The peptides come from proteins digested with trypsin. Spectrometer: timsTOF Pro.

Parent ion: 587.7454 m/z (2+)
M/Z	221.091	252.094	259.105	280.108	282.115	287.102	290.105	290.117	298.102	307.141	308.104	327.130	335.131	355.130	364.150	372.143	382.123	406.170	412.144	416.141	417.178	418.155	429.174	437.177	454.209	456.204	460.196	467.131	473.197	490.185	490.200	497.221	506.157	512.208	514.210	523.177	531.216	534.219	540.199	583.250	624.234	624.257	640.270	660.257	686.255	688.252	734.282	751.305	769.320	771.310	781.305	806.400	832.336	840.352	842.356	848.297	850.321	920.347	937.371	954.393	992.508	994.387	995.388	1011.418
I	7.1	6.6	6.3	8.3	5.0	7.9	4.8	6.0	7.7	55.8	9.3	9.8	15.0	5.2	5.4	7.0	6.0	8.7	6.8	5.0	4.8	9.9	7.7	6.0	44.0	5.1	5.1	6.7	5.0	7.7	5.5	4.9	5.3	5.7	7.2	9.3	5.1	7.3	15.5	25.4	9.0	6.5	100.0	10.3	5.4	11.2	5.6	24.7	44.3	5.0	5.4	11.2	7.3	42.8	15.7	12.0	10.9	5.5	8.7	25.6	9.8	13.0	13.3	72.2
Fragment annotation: b2 221.091, int FC[+57.0215]-CO 280.108, y2-NH3 290.117, y2 307.141, int FC[+57.0215] 308.104, b3 335.131, b4 406.170, y3 454.209, y4 583.250, y5 640.270, y6-H2O 751.305, y6 769.320, y7 840.352, y8-NH3 937.371, y8 954.393, y9-NH3 994.387, y9-NH3 13C 995.388, y9 1011.418
Peptide call: YGNAEGEFC[+57.0215]K
P(correct): 0.99
Modified residues: carbamidomethylation on C9
Molecular formula: C50H71N13O18S
Intensity explained: 61%
Backbone bonds with an ion: 8 of 9
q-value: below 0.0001
Order not shown by the fragments: C9-K10